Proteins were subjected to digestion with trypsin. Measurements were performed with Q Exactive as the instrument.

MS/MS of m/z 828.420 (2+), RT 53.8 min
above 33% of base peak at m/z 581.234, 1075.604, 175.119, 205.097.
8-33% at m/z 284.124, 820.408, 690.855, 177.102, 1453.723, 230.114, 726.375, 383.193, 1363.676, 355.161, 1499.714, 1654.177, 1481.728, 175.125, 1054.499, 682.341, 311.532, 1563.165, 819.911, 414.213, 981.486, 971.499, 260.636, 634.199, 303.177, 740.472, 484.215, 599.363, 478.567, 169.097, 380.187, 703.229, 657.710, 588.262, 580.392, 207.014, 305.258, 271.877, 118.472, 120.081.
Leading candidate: GFAPADVFVQWLQR, carrying a sodium ion in place of a proton (+21.982 Da) at an undetermined site (about even)
Assignments: imm F 120.081; int. AP 169.097; y1 175.119; a2 177.102; b2 205.097; y2 303.177; int. VQW 414.213; b6 581.234; y11-NH3++ 682.341; y11++ 690.855; y12++ 726.375; parent-NH3++ 819.911; parent-NH3++ iso1 820.408; b10 1054.499; y8 1075.604; y11-NH3 1363.676; a13 1453.723; b13 1481.728